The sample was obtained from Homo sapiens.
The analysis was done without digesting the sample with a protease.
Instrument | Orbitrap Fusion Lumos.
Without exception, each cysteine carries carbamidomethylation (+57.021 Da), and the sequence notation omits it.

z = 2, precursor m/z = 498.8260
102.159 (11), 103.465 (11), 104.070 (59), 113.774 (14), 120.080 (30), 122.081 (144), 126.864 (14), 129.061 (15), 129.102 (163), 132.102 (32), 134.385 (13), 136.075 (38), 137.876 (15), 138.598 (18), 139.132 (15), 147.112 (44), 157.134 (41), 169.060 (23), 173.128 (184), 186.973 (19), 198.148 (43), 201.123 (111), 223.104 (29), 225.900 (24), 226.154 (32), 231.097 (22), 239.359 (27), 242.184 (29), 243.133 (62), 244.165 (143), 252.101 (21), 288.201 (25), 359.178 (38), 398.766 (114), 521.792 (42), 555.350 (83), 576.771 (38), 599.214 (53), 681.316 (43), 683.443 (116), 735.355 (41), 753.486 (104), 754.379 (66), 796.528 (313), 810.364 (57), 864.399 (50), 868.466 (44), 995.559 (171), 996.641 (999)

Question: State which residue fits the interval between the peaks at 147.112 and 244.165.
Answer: The match is proline (P): gap 97.053, residue mass 97.053.

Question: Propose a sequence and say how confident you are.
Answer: SILKTPLPK
Confidence: almost certain, 99%

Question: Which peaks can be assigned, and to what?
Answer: 996.641: parent | 796.528: y7 | 173.128: a2 | 129.102: y1-H2O | 244.165: y2 | 683.443: y6 | 398.766: y7(2+) | 201.123: b2 | 753.486: b7 | 555.350: y5 | 147.112: y1 | 226.154: y2-H2O

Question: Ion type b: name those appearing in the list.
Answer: b2 and b7.

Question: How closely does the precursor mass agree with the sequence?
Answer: The calculated value is m/z 498.8262, and the resulting error is -0.5 ppm.

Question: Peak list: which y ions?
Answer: y1, y2, y5, y6 and y7.